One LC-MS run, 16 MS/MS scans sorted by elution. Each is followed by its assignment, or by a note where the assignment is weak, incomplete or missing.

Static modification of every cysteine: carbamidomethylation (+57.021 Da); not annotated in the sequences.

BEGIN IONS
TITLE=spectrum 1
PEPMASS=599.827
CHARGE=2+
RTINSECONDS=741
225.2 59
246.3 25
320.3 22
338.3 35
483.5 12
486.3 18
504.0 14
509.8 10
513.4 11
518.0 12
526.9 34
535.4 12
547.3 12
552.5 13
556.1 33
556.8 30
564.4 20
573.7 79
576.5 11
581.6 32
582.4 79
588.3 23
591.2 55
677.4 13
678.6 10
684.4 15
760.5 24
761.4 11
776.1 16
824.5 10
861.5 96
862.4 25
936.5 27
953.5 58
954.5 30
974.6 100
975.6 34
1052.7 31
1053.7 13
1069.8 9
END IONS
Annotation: 225.2 -> b2 | 246.3 -> y2 | 320.3 -> b3-H2O | 338.3 -> b3 | 486.3 -> y4-H2O | 526.9 -> b9^2 | 556.8 -> y9^2 | 591.2 -> prec-H2O^2 | 677.4 -> b6-H2O | 760.5 -> y6 | 761.4 -> y6 13C | 824.5 -> b7 | 861.5 -> y7 | 862.4 -> y7 13C | 936.5 -> b8-NH3 | 953.5 -> b8 | 954.5 -> b8 13C | 974.6 -> y8 | 975.6 -> y8 13C | 1052.7 -> b9 | 1053.7 -> b9 13C
Putative peptide: SHLTKQEEVK [99%]

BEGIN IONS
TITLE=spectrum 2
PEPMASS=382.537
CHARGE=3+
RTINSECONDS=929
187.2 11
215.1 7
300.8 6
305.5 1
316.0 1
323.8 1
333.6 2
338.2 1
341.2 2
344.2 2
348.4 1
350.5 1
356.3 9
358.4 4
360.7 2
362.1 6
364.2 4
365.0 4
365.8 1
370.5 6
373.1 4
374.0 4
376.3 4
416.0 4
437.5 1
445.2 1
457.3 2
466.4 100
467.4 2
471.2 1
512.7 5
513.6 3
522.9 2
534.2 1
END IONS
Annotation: 187.2 -> a2 | 215.1 -> b2 | 300.8 -> y5^2 | 358.4 -> y6^2 | 416.0 -> y7^2 | 466.4 -> y8^2 | 522.9 -> y9^2
Putative peptide: TLTDDTARPR [99%]

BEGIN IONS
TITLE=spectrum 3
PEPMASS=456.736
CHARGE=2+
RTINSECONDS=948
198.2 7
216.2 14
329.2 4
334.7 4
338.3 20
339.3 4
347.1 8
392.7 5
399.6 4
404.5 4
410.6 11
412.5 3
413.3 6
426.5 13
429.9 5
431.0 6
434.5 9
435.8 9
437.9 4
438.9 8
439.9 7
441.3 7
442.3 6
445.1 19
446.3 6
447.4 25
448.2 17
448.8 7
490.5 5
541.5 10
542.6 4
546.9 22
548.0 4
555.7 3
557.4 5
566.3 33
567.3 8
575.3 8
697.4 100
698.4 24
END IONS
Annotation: 198.2 -> b2-H2O | 216.2 -> b2 | 329.2 -> b3-H2O | 338.3 -> y2 | 347.1 -> b3 | 413.3 -> y6^2 | 446.3 -> b4 | 557.4 -> b5-H2O | 566.3 -> y4 | 567.3 -> y4 13C | 575.3 -> b5 | 697.4 -> y5 | 698.4 -> y5 13C
Putative peptide: SKMVEYR [98%]

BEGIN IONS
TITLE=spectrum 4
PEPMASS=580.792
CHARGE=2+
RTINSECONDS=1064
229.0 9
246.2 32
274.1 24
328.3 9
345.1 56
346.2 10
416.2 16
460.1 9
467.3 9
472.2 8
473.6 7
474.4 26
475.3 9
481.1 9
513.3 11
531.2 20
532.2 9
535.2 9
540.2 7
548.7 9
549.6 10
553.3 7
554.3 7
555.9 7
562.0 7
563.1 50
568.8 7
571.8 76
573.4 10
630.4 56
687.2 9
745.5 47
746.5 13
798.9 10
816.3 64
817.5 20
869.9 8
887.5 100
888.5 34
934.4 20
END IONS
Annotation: 246.2 -> a2 | 274.1 -> b2 | 328.3 -> y3-H2O | 345.1 -> b3 | 346.2 -> y3 | 416.2 -> b4 | 513.3 -> b5-H2O | 531.2 -> b5 | 532.2 -> b5 13C | 571.8 -> prec-H2O^2 | 573.4 -> y5 | 630.4 -> y6 | 687.2 -> b7 | 745.5 -> y7 | 746.5 -> y7 13C | 816.3 -> y8 | 817.5 -> y8 13C | 887.5 -> y9 | 888.5 -> y9 13C
Putative peptide: CLAADGVQQAK [99%]

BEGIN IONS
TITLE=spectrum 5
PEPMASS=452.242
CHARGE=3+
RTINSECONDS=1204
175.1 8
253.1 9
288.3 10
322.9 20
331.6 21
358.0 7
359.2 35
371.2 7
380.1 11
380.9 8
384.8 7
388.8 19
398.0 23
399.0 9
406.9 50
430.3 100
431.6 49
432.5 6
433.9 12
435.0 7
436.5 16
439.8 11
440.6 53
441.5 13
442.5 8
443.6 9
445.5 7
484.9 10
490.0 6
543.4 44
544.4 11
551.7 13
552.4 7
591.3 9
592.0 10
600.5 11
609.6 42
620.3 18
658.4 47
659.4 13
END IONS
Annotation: 175.1 -> y1 | 253.1 -> b2 | 288.3 -> y2 | 359.2 -> y3 | 384.8 -> y7-H2O^2 | 406.9 -> b7^2 or y11^3 | 430.3 -> y4 | 543.4 -> y5 | 544.4 -> y5 13C | 551.7 -> y10^2 | 591.3 -> b11^2 | 609.6 -> y11^2 | 658.4 -> y6 | 659.4 -> y6 13C
Putative peptide: HDKTSQDLAALR [99%]

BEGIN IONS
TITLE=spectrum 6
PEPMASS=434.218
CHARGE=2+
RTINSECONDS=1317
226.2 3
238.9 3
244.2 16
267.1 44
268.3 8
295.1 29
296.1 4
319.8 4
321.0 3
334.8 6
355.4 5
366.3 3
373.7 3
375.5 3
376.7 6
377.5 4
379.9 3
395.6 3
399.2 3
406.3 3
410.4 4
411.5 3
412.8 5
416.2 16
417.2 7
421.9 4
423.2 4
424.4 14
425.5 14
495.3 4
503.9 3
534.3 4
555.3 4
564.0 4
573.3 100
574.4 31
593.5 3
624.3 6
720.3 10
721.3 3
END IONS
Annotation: 226.2 -> y2-H2O | 244.2 -> y2 | 267.1 -> a2 | 295.1 -> b2 | 425.5 -> prec-H2O^2 | 495.3 -> b4 | 555.3 -> y5-H2O | 573.3 -> y5 | 574.4 -> y5 13C | 624.3 -> b5 | 720.3 -> y6
Putative peptide: FFEAEPK [99%]

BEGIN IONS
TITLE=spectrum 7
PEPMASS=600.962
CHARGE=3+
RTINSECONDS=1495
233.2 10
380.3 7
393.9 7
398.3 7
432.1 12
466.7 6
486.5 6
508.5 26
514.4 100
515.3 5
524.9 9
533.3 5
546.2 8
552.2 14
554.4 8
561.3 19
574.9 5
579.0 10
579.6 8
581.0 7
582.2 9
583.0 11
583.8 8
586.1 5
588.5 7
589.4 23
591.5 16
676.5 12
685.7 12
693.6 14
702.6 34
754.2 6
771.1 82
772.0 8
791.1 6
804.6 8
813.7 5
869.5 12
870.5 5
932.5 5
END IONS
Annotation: 233.2 -> a2 | 380.3 -> b3-H2O | 398.3 -> b3 | 432.1 -> y3 | 466.7 -> y7^2 | 514.4 -> y12^3 | 552.2 -> y13^3 | 554.4 -> b9-H2O^2 | 561.3 -> y4 | 581.0 -> y9^2 | 676.5 -> y5 | 685.7 -> b11^2 | 693.6 -> y11-H2O^2 | 702.6 -> y11^2 | 771.1 -> y12^2 | 804.6 -> y6 | 869.5 -> b7 | 870.5 -> b7 13C | 932.5 -> y7
Putative peptide: FIHENLDKQDEAWR [99%]

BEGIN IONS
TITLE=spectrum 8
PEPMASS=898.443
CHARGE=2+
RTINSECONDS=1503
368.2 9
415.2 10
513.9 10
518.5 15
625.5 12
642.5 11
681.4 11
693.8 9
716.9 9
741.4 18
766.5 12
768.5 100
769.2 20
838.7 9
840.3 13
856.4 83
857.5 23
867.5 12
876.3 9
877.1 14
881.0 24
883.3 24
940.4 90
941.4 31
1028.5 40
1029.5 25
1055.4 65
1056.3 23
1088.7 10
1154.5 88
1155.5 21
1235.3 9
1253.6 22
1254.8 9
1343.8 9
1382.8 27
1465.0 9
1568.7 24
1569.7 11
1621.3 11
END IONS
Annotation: 518.5 -> y4 | 625.5 -> b6-NH3 | 642.5 -> b6 | 681.4 -> y5 | 741.4 -> b7 | 768.5 -> y6 | 856.4 -> b8 | 857.5 -> b8 13C | 883.3 -> y7 | 940.4 -> y8 | 941.4 -> y8 13C | 1028.5 -> b10 | 1029.5 -> b10 13C | 1055.4 -> y9 | 1056.3 -> y9 13C | 1154.5 -> y10 | 1155.5 -> y10 13C | 1253.6 -> y11 | 1382.8 -> y12 | 1568.7 -> y14 | 1569.7 -> y14 13C
Putative peptide: KVGEEVVDGDSYTLER [99%]

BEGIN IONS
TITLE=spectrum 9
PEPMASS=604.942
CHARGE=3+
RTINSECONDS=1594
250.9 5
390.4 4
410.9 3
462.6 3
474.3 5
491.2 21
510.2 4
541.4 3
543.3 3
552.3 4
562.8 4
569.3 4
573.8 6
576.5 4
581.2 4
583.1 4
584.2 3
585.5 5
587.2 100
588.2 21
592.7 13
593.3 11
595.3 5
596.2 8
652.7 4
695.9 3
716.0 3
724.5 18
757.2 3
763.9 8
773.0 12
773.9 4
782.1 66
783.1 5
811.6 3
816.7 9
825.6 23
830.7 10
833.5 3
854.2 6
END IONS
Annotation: 510.2 -> b5 | 592.7 -> b11-H2O^2 or y10-H2O^2 | 695.9 -> y12^2 | 724.5 -> y6 or y13^2 | 773.0 -> y14-H2O^2 | 782.1 -> y14^2 | 825.6 -> y15^2
Putative peptide: YSDGSTYEGEIEGLHR [90%]

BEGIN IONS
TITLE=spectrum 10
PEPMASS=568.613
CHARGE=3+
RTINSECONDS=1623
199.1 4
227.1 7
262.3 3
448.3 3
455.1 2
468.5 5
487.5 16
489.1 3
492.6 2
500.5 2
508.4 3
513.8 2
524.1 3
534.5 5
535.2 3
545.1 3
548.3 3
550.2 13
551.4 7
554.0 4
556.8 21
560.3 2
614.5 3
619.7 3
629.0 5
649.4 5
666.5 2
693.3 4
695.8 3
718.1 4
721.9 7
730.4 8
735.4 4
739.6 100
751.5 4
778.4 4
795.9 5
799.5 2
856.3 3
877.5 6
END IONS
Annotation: 262.3 -> y2 | 448.3 -> y4 | 550.2 -> b12^2 | 721.9 -> b16^2 | 735.4 -> y7 | 799.5 -> b9 | 856.3 -> b10
Putative peptide: QGSEALAAAGIESAEGSR [90%]

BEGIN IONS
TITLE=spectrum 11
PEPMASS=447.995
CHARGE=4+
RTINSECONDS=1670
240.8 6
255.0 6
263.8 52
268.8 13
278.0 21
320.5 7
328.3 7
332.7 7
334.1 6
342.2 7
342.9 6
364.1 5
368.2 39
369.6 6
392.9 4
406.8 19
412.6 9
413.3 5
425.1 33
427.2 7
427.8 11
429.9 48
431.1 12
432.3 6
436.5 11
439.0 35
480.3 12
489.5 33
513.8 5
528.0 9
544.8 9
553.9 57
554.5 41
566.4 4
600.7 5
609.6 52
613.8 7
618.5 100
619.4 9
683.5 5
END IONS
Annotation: 368.2 -> y6^2 | 406.8 -> b7^2 | 412.6 -> y10^3 | 425.1 -> y7^2 | 480.3 -> y8-H2O^2 | 489.5 -> y8^2 | 528.0 -> b9^2 | 544.8 -> y9-H2O^2 | 553.9 -> y9^2 | 618.5 -> y10^2 | 683.5 -> b6
Putative peptide: LRQGVEEELAM[Oxidation]LKEK [90%]

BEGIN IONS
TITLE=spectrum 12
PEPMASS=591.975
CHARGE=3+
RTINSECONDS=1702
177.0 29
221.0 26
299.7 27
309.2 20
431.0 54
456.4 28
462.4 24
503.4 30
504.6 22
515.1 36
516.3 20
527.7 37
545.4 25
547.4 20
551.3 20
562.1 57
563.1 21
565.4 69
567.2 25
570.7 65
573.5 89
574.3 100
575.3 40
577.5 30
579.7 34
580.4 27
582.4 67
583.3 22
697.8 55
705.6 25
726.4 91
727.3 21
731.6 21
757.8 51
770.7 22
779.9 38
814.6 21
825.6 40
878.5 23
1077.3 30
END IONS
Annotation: 299.7 -> y6^2 | 515.1 -> b5 | 579.7 -> b11-H2O^2 | 757.8 -> b15^2 | 779.9 -> y15^2 | 814.6 -> b16^2 | 825.6 -> y8 | 878.5 -> b8 | 1077.3 -> b10
Putative peptide: SQLDASEM[Oxidation]AQVPVAALK [90%]

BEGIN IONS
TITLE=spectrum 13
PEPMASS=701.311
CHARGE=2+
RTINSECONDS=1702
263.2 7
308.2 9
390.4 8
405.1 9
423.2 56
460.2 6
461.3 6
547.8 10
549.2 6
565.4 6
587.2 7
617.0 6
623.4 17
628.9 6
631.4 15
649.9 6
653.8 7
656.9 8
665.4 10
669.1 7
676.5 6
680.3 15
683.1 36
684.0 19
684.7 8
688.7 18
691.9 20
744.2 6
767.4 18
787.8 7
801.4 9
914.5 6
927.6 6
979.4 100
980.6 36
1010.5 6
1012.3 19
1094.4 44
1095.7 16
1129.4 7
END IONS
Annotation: 308.2 -> b2 | 405.1 -> b3-H2O | 423.2 -> b3 | 547.8 -> y10^2 | 617.0 -> b5-H2O | 623.4 -> y5 | 767.4 -> y7 | 979.4 -> y9 | 980.6 -> y9 13C | 1094.4 -> y10
Putative peptide: CFDPDGSFTTVR [90%]

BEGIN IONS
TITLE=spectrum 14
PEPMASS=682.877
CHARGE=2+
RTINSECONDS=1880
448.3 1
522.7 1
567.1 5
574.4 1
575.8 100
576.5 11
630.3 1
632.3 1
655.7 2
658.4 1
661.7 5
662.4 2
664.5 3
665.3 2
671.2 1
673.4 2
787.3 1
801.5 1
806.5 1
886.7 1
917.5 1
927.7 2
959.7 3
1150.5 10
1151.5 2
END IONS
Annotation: 567.1 -> y10-H2O^2 | 575.8 -> y10^2 | 576.5 -> y5 | 1150.5 -> y10 | 1151.5 -> y10 13C
Putative peptide: TLPSNYLQTLSK [90%]

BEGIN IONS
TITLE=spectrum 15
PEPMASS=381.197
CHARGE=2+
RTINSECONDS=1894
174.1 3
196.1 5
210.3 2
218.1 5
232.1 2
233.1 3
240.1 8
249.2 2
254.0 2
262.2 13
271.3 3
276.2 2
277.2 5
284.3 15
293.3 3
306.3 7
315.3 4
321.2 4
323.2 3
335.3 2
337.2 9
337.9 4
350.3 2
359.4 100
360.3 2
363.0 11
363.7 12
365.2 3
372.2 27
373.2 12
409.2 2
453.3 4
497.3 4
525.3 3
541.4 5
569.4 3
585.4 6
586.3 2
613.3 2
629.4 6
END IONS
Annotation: none
Putative peptide: unassigned

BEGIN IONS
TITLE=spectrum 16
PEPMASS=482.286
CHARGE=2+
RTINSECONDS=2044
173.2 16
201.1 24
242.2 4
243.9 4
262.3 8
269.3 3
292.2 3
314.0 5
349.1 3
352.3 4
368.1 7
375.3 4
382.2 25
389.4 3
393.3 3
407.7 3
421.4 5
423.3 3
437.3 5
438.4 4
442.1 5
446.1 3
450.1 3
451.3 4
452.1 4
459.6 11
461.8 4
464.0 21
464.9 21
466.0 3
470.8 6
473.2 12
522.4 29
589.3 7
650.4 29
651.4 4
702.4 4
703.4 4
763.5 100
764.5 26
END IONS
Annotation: 173.2 -> a2 | 201.1 -> b2 | 262.3 -> y2 | 375.3 -> y3 | 382.2 -> y6^2 | 473.2 -> prec-H2O^2 | 522.4 -> y4 | 589.3 -> b5 | 650.4 -> y5 | 651.4 -> y5 13C | 702.4 -> b6 | 763.5 -> y6 | 764.5 -> y6 13C
Putative peptide: TVLQFLSR [99%]

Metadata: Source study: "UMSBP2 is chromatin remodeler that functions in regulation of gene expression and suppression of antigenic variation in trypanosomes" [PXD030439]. Taxonomy: Trypanosoma brucei. Proteins were cut into peptides with trypsin. Fragmentation was carried out by CID, with LTQ Orbitrap as the instrument. Fragment masses are of low resolution, good to about 0.5 m/z.